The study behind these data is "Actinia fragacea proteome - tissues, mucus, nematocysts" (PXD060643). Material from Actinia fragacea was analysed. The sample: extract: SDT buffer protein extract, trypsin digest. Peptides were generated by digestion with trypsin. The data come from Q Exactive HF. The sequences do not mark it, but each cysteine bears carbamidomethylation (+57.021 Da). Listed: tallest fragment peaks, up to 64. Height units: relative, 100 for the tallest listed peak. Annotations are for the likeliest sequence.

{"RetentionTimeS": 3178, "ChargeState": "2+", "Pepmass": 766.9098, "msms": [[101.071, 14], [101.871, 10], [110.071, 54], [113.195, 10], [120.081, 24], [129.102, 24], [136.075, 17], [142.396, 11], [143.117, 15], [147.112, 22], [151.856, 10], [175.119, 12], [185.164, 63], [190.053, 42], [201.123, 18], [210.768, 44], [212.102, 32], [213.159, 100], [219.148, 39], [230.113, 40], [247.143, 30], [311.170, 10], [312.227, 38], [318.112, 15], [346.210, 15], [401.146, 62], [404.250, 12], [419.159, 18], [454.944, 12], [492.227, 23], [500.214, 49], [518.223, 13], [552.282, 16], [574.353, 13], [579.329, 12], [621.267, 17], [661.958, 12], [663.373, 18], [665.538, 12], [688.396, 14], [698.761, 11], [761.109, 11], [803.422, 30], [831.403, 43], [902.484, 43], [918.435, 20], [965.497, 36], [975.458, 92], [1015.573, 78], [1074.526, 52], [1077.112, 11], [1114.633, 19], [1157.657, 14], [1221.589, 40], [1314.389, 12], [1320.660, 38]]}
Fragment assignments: 147.112 y1 +K; 492.227 y4 +SEE; 621.267 y5 +E; 831.403 y7 +PI; 918.435 y8 +S; 975.458 y9 +G; 1074.526 y10 +V; 1221.589 y11 +F; 1320.660 y12 +V; 213.159 b2 +IV; 312.227 b3 +V; 129.102 y1-H2O; 185.164 a2; 346.210 internal VVF; 120.081 Imm-F
Best hit: IVVFVGSPIESEEK
Est. probability: 90%
Other possibilities: nothing close
Calculated mass: 1531.8134 Da
Bond coverage: 9 of 13
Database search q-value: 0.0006
Precursor neutral mass: 1531.805 Da